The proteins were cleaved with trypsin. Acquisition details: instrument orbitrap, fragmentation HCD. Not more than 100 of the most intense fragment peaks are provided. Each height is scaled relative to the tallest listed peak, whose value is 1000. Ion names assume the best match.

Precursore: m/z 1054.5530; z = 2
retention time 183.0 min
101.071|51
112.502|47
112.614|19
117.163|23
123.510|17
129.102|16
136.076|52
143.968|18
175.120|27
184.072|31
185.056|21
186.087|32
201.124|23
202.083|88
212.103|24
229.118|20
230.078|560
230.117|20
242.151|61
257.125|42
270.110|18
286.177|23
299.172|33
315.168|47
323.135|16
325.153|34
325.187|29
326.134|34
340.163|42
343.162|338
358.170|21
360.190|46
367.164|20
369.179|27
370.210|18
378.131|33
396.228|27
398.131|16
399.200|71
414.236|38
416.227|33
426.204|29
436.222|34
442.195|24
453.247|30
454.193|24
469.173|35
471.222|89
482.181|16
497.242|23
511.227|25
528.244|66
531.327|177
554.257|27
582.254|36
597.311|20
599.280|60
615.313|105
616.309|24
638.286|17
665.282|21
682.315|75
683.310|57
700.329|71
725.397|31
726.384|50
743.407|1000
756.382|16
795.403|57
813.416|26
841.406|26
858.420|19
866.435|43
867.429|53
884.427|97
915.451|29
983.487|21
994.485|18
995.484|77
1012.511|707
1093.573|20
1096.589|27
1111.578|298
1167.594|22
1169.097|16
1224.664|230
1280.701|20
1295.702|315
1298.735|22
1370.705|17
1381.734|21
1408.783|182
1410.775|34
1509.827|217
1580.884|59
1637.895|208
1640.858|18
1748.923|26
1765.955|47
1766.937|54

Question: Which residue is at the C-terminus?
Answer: The residue is lysine (K).

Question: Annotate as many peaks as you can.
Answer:
  531.327 y4+
  743.407 y6+ +PD
  915.451 y8+ +GD
  1012.511 y9+ +P
  1111.578 y10+ +V
  1224.664 y11+ +I
  1295.702 y12+ +A
  1408.783 y13+ +L
  1509.827 y14+ +T
  1580.884 y15+ +A
  1637.895 y16+ +G
  1765.955 y17+ +Q
  230.078 b2+ +ND
  343.162 b3+ +L
  471.222 b4+ +Q
  528.244 b5+ +G
  599.280 b6+ +A
  700.329 b7+ +T
  813.416 b8+ +L
  129.102 y1-H2O+
  725.397 y6-H2O+
  726.384 y6-NH3+
  841.406 y7-NH3+
  995.484 y9-NH3+
  1093.573 y10-H2O+
  1748.923 y17-NH3+
  325.153 b3-H2O+
  326.134 b3-NH3+
  454.193 b4-NH3+
  582.254 b6-NH3+
  682.315 b7-H2O+
  795.403 b8-H2O+
  866.435 b9-H2O+
  202.083 a2+
  315.168 a3+
  186.087 int. QG
  201.124 int. DL-CO
  212.103 int. GAT-H2O
  229.118 int. DL
  230.117 int. GAT
  242.151 int. LQ
  257.125 int. QGA
  270.110 int. PGD
  286.177 int. ATL
  299.172 int. LQG
  367.164 int. PGDP
  369.179 int. VPGD
  370.210 int. LQGA
  101.071 imm Q

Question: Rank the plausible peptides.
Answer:
* NDLQGATLAIVPGDPDRVEK - 99%

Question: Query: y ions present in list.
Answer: y4, y6, y8, y9, y10, y11, y12, y13, y14, y15, y16 and y17.

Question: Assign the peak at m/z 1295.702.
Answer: m/z 1295.702: y12+, the last 12 residues (AIVPGDPDRVEK), charge 1+.